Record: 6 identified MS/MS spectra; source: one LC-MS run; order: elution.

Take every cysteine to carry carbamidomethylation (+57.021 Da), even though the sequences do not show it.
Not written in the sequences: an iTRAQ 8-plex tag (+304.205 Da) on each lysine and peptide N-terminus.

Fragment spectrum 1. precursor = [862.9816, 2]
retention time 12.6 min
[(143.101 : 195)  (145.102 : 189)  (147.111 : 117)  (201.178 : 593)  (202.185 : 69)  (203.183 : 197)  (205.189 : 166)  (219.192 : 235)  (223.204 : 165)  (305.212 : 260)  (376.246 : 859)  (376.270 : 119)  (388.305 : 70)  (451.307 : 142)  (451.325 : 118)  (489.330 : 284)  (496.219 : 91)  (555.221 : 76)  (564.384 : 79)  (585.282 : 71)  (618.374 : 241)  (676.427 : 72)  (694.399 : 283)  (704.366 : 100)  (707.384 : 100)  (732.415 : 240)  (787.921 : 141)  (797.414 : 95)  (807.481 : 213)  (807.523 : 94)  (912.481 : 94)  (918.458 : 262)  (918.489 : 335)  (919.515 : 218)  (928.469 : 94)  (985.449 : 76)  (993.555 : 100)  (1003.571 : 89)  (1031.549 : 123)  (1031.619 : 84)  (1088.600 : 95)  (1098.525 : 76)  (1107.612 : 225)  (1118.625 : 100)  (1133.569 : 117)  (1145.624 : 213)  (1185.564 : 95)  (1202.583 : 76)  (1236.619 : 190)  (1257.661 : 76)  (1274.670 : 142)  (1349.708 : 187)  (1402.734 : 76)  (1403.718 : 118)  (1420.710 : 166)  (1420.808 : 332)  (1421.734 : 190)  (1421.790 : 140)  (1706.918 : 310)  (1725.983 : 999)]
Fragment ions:
mz,ion
451.325,y1
694.399,y4
807.481,y5
993.555,y7
1107.612,y8
1236.619,y9
1349.708,y10
376.246,b1
489.330,b2
618.374,b3
732.415,b4
918.489,b6
1031.549,b7
1088.600,b8
1145.624,b9
1274.670,b10
1003.571,a7
305.212,intact tag
Best match: ALENADLGGEK (confidence 0.99)
Formula: C60[13C]14H125N19[15N]2O25
Calculated mass: 1723.9566 Da
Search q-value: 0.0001

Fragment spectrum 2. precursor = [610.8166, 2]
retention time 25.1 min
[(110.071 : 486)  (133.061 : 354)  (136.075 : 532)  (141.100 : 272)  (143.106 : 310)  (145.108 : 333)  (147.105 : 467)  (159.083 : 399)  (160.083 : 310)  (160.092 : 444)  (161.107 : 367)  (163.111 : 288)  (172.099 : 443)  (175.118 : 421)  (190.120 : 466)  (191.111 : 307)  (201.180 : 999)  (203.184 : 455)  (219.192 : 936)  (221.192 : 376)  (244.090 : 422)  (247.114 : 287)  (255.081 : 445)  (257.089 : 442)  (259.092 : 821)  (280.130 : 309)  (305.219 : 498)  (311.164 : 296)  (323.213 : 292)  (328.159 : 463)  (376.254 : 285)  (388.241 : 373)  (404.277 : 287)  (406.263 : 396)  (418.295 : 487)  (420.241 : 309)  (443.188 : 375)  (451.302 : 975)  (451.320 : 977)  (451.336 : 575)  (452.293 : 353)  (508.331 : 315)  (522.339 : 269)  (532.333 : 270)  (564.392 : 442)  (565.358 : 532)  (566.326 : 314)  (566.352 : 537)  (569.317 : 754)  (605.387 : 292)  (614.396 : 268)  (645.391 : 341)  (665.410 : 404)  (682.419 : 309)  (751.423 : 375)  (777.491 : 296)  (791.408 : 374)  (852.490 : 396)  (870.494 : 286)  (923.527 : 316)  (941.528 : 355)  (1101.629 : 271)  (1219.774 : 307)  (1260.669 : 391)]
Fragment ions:
mz,ion
133.061,y1
280.130,y2
406.263,b1
569.317,b2
682.419,b3
870.494,b5
941.528,b6
751.423,b4-H2O
852.490,b5-H2O
923.527,b6-H2O
136.075,Y immonium
Best match: TYLSTAFN (confidence 0.99)
Formula: C49[13C]7H85N12[15N]O17
Calculated mass: 1219.6392 Da
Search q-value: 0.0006

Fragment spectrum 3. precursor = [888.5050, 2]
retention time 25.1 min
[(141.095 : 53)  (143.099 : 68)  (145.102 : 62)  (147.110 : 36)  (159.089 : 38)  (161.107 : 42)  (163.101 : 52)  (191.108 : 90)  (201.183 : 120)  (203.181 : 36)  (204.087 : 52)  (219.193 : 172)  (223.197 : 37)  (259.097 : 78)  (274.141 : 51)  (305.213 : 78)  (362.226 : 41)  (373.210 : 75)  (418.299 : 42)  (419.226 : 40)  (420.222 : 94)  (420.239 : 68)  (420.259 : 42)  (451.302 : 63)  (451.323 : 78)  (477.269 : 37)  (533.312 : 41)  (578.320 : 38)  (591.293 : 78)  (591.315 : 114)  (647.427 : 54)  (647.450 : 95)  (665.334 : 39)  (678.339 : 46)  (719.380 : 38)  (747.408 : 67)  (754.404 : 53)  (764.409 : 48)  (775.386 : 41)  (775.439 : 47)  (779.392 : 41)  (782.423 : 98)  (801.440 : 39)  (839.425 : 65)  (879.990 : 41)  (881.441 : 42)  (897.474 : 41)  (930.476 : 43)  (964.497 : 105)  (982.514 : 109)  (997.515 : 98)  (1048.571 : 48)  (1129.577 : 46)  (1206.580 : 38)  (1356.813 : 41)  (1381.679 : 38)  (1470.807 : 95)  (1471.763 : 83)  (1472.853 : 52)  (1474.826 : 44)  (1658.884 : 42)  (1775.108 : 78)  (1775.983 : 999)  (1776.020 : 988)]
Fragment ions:
mz,ion
451.323,y1
647.450,y3
1356.813,y10
420.239,b1
477.269,b2
578.320,b3
982.514,b7
1129.577,b8
764.409,b5-H2O
964.497,b7-H2O
879.990,prec-NH3^2
305.213,intact tag
Best match: DGTGFVTFPVK (confidence 0.90)
Formula: C69[13C]14H130N18[15N]2O22
Calculated mass: 1775.0079 Da
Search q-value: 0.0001

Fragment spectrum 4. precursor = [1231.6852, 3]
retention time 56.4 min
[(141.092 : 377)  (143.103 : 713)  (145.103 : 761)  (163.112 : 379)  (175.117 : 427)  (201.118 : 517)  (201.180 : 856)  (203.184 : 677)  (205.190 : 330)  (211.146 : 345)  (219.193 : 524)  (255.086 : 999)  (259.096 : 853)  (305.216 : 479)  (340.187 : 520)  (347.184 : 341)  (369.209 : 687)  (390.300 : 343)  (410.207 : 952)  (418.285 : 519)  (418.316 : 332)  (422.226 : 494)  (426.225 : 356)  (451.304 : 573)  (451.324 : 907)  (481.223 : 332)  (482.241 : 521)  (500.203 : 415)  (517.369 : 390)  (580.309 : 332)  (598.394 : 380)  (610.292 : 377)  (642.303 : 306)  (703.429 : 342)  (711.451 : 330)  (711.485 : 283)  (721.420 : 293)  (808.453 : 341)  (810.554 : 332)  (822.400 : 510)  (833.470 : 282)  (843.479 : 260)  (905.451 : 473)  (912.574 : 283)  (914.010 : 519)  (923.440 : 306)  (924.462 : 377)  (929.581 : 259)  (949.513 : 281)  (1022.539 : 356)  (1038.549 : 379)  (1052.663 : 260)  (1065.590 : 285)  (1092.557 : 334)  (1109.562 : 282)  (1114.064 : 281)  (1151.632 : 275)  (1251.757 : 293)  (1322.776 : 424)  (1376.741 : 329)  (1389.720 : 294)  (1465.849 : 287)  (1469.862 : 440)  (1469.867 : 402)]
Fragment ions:
mz,ion
451.324,y1
598.394,y2
810.554,y4
1052.663,y6
1465.849,y10
1251.757,b6
1322.776,b7
1469.862,b8
914.010,b11^2
949.513,b12^2
390.300,a1
305.216,intact tag
Best match: LKQEGSAFLEDAGSADALNDLEVLFK (confidence 0.90)
Formula: C144[13C]21H266N39[15N]3O52
Calculated mass: 3692.0077 Da
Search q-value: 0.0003

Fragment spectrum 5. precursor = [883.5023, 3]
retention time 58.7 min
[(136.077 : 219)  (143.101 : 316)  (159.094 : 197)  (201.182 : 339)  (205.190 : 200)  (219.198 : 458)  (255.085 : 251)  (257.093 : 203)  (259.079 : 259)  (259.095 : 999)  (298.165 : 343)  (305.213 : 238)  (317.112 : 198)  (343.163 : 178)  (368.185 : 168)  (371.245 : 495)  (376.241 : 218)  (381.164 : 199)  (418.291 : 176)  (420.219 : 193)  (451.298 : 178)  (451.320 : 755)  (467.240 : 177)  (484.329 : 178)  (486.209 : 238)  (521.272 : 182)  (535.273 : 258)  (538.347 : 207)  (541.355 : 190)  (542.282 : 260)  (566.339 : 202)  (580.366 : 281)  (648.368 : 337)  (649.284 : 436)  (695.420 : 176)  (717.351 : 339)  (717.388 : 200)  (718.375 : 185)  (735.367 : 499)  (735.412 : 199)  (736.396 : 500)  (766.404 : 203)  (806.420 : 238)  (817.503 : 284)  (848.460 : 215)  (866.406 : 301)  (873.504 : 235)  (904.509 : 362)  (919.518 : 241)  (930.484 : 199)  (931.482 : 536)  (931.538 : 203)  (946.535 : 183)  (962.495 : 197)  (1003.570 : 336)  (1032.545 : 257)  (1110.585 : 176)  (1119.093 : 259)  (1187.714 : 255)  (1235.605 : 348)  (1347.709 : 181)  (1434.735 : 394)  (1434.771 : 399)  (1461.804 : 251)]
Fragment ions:
mz,ion
371.245,y3
484.329,y4
541.355,y5
817.503,y7
904.509,y8
1187.714,y11
735.412,b5
806.420,b6
919.518,b7
1235.605,b11
1461.804,b13
717.388,b5-H2O
718.375,b5-NH3
136.077,Y immonium
305.213,intact tag
Best match: ASSGQAISGGDLIIAVSYLGIPVR (confidence 0.90)
Formula: C111[13C]7H198N31[15N]O36
Calculated mass: 2647.4852 Da
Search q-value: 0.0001

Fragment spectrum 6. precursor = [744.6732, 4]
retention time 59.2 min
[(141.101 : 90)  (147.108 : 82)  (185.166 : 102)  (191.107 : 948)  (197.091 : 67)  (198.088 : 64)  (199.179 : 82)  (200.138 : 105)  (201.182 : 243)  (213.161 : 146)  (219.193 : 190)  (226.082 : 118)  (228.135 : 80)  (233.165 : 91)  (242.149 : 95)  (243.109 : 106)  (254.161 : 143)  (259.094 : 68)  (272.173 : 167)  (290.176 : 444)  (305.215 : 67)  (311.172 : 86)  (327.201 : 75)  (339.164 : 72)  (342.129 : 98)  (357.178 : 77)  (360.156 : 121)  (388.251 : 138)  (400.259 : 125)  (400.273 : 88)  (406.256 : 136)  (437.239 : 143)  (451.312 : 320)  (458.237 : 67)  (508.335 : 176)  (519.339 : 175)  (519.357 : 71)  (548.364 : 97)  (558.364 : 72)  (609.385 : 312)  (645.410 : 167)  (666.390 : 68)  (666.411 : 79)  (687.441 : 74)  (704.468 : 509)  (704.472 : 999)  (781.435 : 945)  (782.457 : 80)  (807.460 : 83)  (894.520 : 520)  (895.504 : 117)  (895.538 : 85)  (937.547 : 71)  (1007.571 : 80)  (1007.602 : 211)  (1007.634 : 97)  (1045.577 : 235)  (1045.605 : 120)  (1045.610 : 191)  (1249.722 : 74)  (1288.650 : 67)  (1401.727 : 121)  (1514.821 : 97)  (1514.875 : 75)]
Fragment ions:
mz,ion
451.312,y1
704.472,y3
1045.605,y6
1514.875,y10
807.460,y11^2
406.256,b1
519.339,b2
666.411,b3
781.435,b4
894.520,b5
1007.602,b6
1249.722,b8
687.441,y3-NH3
327.201,internal NIV
342.129,internal DPE
357.178,internal IQD
Best match: TLFDLLQNIVLIQDPEDPRK (confidence 0.99)
Formula: C121[13C]14H223N33[15N]2O39
Calculated mass: 2974.6953 Da
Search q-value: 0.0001

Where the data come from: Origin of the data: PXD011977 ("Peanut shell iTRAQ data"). The sample is from Arachis hypogaea. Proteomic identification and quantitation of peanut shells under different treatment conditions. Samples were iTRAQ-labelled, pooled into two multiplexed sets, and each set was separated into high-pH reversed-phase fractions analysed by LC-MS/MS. Experimental condition: run type: fraction series; material: shell; extract: high-pH reversed-phase peptide fraction; itraq channels: mixed treatment conditions. Proteolysis: trypsin. The instrument used was TripleTOF 5600.